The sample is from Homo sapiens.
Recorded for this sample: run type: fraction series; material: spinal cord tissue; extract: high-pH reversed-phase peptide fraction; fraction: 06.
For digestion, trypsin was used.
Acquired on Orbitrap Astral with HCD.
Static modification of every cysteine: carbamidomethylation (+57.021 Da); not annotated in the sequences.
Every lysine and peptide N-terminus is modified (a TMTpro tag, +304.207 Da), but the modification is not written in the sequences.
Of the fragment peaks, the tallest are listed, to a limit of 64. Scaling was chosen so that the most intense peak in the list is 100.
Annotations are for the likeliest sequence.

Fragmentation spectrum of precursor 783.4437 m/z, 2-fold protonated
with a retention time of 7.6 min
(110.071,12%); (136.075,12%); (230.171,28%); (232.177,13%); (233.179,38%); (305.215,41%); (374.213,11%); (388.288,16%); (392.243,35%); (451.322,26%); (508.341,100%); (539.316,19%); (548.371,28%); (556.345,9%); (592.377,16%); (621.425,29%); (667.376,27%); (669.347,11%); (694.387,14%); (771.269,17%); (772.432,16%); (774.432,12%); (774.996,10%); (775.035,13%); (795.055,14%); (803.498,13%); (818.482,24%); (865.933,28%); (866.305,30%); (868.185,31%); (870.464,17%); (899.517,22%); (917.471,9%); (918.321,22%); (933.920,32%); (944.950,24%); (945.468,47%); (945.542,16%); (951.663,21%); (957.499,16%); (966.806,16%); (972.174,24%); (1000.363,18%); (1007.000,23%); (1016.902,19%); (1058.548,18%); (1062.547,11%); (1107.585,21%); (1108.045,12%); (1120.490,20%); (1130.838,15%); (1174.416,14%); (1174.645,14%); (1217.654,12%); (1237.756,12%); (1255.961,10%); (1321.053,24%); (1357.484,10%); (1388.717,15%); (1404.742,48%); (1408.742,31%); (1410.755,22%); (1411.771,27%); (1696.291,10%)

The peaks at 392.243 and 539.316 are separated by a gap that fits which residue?
The two peaks differ by 147.073; this matches phenylalanine (F), residue mass 147.068.

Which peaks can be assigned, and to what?
451.322 (y1); 508.341 (y2); 621.425 (y3); 899.517 (y5); 1174.645 (y7); 392.243 (b1); 539.316 (b2); 667.376 (b3); 945.468 (b5); 1058.548 (b6); 917.471 (a5); 774.432 (precursor-H2O²⁺); 136.075 (imm. Y); 305.215 (cleaved tag)

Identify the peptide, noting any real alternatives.
1. SFQDYLGK (firm, 99%)

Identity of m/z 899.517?
The peak at m/z 899.517 comes from y5, that is, the last 5 residues (DYLGK), charge 1+.

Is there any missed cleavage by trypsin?
Zero.